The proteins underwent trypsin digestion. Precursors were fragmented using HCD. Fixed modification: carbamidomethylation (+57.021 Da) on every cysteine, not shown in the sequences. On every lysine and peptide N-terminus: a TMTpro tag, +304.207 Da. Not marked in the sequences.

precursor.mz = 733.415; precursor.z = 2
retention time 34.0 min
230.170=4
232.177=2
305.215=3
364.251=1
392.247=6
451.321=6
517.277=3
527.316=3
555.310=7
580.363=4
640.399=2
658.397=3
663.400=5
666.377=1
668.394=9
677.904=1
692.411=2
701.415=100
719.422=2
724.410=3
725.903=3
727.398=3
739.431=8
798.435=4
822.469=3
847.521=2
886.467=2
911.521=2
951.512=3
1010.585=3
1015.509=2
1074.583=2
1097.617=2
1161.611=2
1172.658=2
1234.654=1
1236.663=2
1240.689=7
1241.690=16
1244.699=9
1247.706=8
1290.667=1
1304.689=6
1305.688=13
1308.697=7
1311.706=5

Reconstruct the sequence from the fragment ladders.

With a charge of 2+, the precursor at m/z 733.415 amounts to 1464.815 Da as a neutral molecule.

y fragments, read from the C-terminus, starting with one water and one proton (19.018):
y1 451.321: +432.303 = K(+304.21)
y2 580.363: +129.042 = E
y3 727.398: +147.035 = M(+15.99)
y4 798.435: +71.037 = A
y5 911.521: +113.086 = L/I
y6 1074.583: +163.062 = Y
Gap from the last y ion to MH+: 391.24 = S with the terminal +304.21

The b ions, taken from the N-terminus, build up from a proton (1.007):
b1 392.247: +391.240 = S with the terminal +304.21
b2 555.310: +163.063 = Y
b3 668.394: +113.084 = L/I
b4 739.431: +71.037 = A
b5 886.467: +147.036 = M(+15.99)
b6 1015.509: +129.042 = E
Step from the final b ion to the whole peptide (MH+ - H2O): 432.30 = K(+304.21)

The match is the peptide SYLAM[+15.9949]EK. Its calculated mass is 1464.814 Da. The steps do not tell L from I, so the letters chosen there are not shown by the ladders.

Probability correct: 99%
Peak identities: 305.215 (tag ion), 364.251 (a1), 392.247 (b1), 451.321 (y1), 527.316 (a2), 555.310 (b2), 580.363 (y2), 640.399 (a3), 663.400 (y3-CH4SO), 668.394 (b3), 701.415 (parent-CH4SO(2+)), 724.410 (parent-H2O(2+)), 727.398 (y3), 739.431 (b4), 798.435 (y4), 822.469 (b5-CH4SO), 847.521 (y5-CH4SO), 886.467 (b5), 911.521 (y5), 951.512 (b6-CH4SO), 1010.585 (y6-CH4SO), 1015.509 (b6), 1074.583 (y6)